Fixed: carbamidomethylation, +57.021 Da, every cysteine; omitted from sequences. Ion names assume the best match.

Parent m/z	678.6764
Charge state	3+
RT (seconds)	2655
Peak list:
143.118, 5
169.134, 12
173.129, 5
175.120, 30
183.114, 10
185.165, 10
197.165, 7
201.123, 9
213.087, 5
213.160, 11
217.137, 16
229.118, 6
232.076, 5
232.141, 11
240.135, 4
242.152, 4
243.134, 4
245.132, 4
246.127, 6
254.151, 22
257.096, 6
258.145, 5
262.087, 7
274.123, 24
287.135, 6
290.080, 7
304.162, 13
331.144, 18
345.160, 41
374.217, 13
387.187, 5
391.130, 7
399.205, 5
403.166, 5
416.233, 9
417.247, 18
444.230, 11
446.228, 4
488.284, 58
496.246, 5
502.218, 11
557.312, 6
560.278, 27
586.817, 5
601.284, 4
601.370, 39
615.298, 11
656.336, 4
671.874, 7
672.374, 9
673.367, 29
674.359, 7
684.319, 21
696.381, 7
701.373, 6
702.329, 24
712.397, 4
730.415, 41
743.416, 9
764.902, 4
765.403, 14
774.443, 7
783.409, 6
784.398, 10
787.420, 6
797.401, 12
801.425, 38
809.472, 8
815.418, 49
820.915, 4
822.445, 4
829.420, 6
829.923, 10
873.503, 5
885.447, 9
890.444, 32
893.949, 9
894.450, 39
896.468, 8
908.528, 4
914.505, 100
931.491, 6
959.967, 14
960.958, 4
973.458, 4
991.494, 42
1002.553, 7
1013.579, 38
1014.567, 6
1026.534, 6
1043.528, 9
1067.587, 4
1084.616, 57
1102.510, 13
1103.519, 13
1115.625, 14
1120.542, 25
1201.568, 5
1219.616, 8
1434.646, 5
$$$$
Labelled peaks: 175.12 = y1, 304.16 = y2, 417.25 = y3, 488.28 = y4, 601.37 = y5, 730.42 = y6, 890.44 = y7, 991.49 = y8, 496.25 = y8^2+, 1120.54 = y9, 1219.62 = y10, 258.15 = b2, 387.19 = b3, 502.22 = b4, 615.30 = b5, 702.33 = b6, 815.42 = b7, 1043.53 = b9, 287.14 = y2-NH3, 712.40 = y6-H2O, 1102.51 = y9-H2O, 1103.52 = y9-NH3, 240.14 = b2-H2O, 684.32 = b6-H2O, 797.40 = b7-H2O, 399.21 = b7-H2O^2+, 896.47 = b8-H2O, 787.42 = a7, 391.13 = internal ETC, 403.17 = internal CEI
Putative IDs:
1. KEEDISIVETCEIAIER (prob. 99%)
Chemical formula: C85H144N22O33S | Calculated monoisotopic mass: 2032.9987 Da | Error: +4.3 ppm | Intensity explained: 38% | Taxon: Gibberella zeae

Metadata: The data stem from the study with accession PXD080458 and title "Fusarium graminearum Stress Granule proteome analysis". Sample: Fusarium graminearum. The sample: extract: stress granule-enriched fraction. Peptides were produced with trypsin as the protease. What were the spectra measured on? Q Exactive.